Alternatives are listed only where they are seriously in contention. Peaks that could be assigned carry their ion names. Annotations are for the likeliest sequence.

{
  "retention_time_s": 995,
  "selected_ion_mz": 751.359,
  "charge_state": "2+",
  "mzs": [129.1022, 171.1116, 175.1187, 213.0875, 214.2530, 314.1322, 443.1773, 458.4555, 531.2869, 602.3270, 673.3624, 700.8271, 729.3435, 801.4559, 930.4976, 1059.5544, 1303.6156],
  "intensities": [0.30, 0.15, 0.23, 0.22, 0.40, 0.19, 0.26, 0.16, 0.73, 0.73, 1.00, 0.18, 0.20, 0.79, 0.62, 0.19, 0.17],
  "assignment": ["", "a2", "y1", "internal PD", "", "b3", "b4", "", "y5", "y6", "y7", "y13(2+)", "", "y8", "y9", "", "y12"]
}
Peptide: TPDEEEKAAPTASR - almost certain, 99%
Elemental formula: C61H100N18O26
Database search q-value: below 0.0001
Source protein: Cation-transporting P-type ATPase N-terminal domain-containing protein (DPMN_121501, A0A9D4JTL6)
Residues: 492-505
Protein's organism: Dreissena polymorpha
Observed mass: 1500.703 Da

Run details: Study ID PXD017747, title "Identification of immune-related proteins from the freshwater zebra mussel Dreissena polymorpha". Species: Dreissena polymorpha. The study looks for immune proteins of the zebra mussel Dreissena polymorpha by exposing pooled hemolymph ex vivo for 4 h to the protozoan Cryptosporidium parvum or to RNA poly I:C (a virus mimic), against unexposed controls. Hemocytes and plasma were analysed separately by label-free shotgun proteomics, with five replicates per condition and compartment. Proteins were digested with trypsin. These spectra were measured on Q Exactive HF.